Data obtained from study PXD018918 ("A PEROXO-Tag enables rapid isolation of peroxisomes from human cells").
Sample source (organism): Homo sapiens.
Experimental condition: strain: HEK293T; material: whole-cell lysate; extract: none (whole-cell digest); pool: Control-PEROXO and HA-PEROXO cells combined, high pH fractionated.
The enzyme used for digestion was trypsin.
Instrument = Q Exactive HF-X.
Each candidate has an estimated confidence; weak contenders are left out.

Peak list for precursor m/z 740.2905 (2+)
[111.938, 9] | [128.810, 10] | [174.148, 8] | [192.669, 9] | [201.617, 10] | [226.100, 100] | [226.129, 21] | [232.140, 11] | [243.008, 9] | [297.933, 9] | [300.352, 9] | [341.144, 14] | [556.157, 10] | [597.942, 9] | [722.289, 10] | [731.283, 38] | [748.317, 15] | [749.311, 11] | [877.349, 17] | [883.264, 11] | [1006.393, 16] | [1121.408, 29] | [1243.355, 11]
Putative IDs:
1. AGTEDEEEEEEGR: strong
Error: +1.3 ppm
Share of listed intensity explained: 35%
Cleavages seen: 5 of 12
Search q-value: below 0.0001
Labelled peaks: precursor-H2O^2 (731.283); y(9) (1121.408); y(7) (877.349); y(8) (1006.393); y(6) (748.317); b(4)-H2O (341.144); y(2) (232.140)